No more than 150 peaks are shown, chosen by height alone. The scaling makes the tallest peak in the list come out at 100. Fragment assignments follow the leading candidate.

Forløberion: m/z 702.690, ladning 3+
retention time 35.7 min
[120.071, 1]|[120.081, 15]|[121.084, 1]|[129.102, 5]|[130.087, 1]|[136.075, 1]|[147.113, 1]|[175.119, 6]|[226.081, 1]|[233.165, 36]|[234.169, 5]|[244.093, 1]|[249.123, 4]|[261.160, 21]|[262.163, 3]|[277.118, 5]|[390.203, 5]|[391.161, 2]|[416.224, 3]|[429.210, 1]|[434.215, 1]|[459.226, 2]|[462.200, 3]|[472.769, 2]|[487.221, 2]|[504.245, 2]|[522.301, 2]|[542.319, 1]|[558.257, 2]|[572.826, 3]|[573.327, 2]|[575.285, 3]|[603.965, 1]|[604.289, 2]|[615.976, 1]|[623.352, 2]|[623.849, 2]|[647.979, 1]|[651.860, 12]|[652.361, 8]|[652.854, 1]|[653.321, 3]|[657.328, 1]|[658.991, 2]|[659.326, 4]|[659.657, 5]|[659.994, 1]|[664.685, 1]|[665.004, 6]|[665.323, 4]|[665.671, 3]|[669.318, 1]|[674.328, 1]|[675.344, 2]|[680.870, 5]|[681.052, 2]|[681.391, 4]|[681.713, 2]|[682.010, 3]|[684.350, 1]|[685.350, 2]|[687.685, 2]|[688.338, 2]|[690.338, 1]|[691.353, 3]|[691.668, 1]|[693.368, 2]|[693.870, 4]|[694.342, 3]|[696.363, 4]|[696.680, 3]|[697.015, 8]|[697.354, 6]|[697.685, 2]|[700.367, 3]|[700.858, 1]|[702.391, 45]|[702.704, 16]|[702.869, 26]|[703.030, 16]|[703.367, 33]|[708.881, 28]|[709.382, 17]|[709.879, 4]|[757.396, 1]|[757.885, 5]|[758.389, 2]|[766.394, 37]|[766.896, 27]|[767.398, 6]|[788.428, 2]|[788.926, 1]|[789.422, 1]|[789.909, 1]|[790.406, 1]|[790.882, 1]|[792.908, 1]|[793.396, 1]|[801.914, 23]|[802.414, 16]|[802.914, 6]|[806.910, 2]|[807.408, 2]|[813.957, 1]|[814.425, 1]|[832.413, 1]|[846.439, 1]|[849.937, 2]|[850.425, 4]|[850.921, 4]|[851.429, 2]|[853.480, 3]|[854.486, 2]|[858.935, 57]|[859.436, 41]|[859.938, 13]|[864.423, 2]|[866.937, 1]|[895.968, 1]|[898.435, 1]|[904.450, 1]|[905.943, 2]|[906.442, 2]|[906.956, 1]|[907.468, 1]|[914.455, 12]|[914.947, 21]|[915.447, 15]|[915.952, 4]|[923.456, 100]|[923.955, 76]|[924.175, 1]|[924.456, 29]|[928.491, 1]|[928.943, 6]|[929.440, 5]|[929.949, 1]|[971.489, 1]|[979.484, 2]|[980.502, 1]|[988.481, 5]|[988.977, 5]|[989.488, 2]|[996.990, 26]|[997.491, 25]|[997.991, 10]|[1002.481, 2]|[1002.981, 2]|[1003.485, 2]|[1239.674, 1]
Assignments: 175.119 is y1; 675.344 is y6; 416.224 is y7²⁺; 472.769 is y8²⁺; 522.301 is y9²⁺; 572.826 is y10²⁺; 623.352 is y11²⁺; 651.860 is y12²⁺; 708.881 is y13²⁺; 766.394 is y14²⁺; 801.914 is y15²⁺; 858.935 is y16²⁺; 923.456 is y17²⁺; 615.976 is y17³⁺; 996.990 is y18²⁺; 261.160 is b2; 390.203 is b3; 504.245 is b4; 575.285 is b5; 657.328 is y6-H2O; 700.367 is y13-NH3²⁺; 757.396 is y14-H2O²⁺; 757.885 is y14-NH3²⁺; 792.908 is y15-H2O²⁺; 793.396 is y15-NH3²⁺; 849.937 is y16-H2O²⁺; 850.425 is y16-NH3²⁺; 914.455 is y17-H2O²⁺; 914.947 is y17-NH3²⁺; 988.481 is y18-NH3²⁺; 487.221 is b4-NH3; 558.257 is b5-NH3; 233.165 is a2; 697.015 is p-NH3³⁺; 226.081 is int. EN-H2O; 244.093 is int. EN; 249.123 is int. FE-CO; 277.118 is int. FE; 391.161 is int. FEN; 462.200 is int. FENA; 120.081 is imm. F; 121.084 is imm. F iso1; 234.169 is a2 iso1; 262.163 is b2 iso1; 573.327 is y10²⁺ iso1; 623.849 is y11²⁺ iso1; 652.361 is y12²⁺ iso1; 697.354 is p-NH3³⁺ iso1; 697.685 is p-NH3³⁺ iso2; 709.382 is y13²⁺ iso1; 709.879 is y13²⁺ iso2; 758.389 is y14-NH3²⁺ iso1; 766.896 is y14²⁺ iso1; 767.398 is y14²⁺ iso2; 802.414 is y15²⁺ iso1; 802.914 is y15²⁺ iso2; 850.921 is y16-NH3²⁺ iso1; 851.429 is y16-NH3²⁺ iso2; 859.436 is y16²⁺ iso1; 859.938 is y16²⁺ iso2; 915.447 is y17-NH3²⁺ iso1; 915.952 is y17-NH3²⁺ iso2; 923.955 is y17²⁺ iso1; 924.456 is y17²⁺ iso2; 988.977 is y18-NH3²⁺ iso1; 997.491 is y18²⁺ iso1; 997.991 is y18²⁺ iso2
Possible sequences:
1. IFENADNGTTVIRLNASDR, firm, 99%
PTMs: none
Chemical formula: C88H144N28O32
Share of listed intensity explained: 73%
Bonds covered: 14 of 18
Order not shown by the fragments: L14-D18

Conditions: Fragmentation = HCD. Sample: chemically synthesised peptides.